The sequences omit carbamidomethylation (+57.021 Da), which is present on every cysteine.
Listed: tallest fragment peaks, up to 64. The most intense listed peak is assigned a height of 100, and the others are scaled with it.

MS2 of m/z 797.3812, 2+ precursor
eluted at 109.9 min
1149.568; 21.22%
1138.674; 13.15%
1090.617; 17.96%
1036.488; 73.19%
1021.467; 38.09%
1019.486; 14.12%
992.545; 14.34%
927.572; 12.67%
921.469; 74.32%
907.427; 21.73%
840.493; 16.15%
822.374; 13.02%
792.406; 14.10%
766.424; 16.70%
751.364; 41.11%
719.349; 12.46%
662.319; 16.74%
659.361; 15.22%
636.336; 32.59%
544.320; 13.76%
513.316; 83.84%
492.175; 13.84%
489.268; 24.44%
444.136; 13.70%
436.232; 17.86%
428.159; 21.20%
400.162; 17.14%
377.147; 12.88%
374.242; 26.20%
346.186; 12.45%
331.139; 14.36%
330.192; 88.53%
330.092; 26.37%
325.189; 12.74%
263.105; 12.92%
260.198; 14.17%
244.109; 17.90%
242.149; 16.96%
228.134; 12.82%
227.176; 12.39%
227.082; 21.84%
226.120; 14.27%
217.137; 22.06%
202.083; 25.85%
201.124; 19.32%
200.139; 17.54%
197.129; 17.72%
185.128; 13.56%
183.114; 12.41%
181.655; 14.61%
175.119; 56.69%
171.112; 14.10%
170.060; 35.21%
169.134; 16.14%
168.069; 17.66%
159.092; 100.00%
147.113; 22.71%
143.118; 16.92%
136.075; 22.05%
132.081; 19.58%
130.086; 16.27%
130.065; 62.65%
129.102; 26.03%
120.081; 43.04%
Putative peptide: WGSNLDGIDFDNIK - 99%
Intensity explained: 38%
Precursor neutral mass: 1592.748 Da
Assigned peaks:
1149.568; 21.22% [y10]
1138.674; 13.15% [?]
1090.617; 17.96% [?]
1036.488; 73.19% [y9]
1021.467; 38.09% [?]
1019.486; 14.12% [y9-NH3]
992.545; 14.34% [?]
927.572; 12.67% [?]
921.469; 74.32% [y8]
907.427; 21.73% [?]
840.493; 16.15% [?]
822.374; 13.02% [?]
792.406; 14.10% [?]
766.424; 16.70% [?]
751.364; 41.11% [y6]
719.349; 12.46% [?]
662.319; 16.74% [?]
659.361; 15.22% [?]
636.336; 32.59% [y5]
544.320; 13.76% [?]
513.316; 83.84% [?]
492.175; 13.84% [int(DFDN)]
489.268; 24.44% [y4]
444.136; 13.70% [?]
436.232; 17.86% [?]
428.159; 21.20% [b4-NH3]
400.162; 17.14% [?]
377.147; 12.88% [int(FDN)]
374.242; 26.20% [y3]
346.186; 12.45% [?]
331.139; 14.36% [b3]
330.192; 88.53% [?]
330.092; 26.37% [?]
325.189; 12.74% [?]
263.105; 12.92% [?]
260.198; 14.17% [y2]
244.109; 17.90% [b2]
242.149; 16.96% [?]
228.134; 12.82% [?]
227.176; 12.39% [?]
227.082; 21.84% [?]
226.120; 14.27% [?]
217.137; 22.06% [?]
202.083; 25.85% [?]
201.124; 19.32% [?]
200.139; 17.54% [?]
197.129; 17.72% [?]
185.128; 13.56% [?]
183.114; 12.41% [?]
181.655; 14.61% [?]
175.119; 56.69% [?]
171.112; 14.10% [?]
170.060; 35.21% [?]
169.134; 16.14% [?]
168.069; 17.66% [?]
159.092; 100.00% [immonium W]
147.113; 22.71% [y1]
143.118; 16.92% [?]
136.075; 22.05% [?]
132.081; 19.58% [?]
130.086; 16.27% [y1-NH3]
130.065; 62.65% [?]
129.102; 26.03% [y1-H2O]
120.081; 43.04% [immonium F]

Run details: The sample was taken from Mycobacterium tuberculosis H37Rv. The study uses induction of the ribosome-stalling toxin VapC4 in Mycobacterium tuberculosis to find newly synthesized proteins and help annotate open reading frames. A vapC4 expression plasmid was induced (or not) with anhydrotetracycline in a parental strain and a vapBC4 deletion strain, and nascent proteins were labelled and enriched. Cleavage enzyme: trypsin. The mass spectrometer used for acquisition was Orbitrap Eclipse.